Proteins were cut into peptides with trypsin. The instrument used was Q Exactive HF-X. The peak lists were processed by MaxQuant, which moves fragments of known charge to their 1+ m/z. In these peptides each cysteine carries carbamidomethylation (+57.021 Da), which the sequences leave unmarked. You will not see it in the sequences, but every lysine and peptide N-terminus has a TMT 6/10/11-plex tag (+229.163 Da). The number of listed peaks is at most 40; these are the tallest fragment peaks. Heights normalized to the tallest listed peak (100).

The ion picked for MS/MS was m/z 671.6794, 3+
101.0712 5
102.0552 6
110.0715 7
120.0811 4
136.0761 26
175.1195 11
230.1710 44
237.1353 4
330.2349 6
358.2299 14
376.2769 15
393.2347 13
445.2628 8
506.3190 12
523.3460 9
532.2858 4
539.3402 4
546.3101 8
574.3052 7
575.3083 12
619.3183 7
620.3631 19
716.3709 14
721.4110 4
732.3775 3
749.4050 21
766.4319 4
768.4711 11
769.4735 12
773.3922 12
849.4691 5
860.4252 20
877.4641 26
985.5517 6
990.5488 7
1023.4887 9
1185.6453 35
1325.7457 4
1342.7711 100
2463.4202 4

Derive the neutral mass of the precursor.
Neutral mass: 2012.016 Da; formula: (m/z − 1.00728) × 3.

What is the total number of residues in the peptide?
The peptide has 16 residues.

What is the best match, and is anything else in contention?
YLNEQLYSGPSSAAQR
Posterior probability: 99%

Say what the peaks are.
[(175.1195, "y1"), (532.2858, "y5"), (619.3183, "y6"), (716.3709, "y7"), (773.3922, "y8"), (860.4252, "y9"), (1023.4887, "y10"), (393.2347, "b1"), (506.3190, "b2"), (620.3631, "b3"), (749.4050, "b4"), (877.4641, "b5"), (990.5488, "b6"), (732.3775, "b4-NH3"), (721.4110, "a4"), (849.4691, "a5"), (101.0712, "imm Q"), (102.0552, "imm E"), (136.0761, "imm Y"), (230.1710, "whole tag")]

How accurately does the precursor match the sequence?
Calculation gives m/z 671.6795, hence an error of -0.1 ppm.

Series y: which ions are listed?
y1, y5, y6, y7, y8, y9 and y10.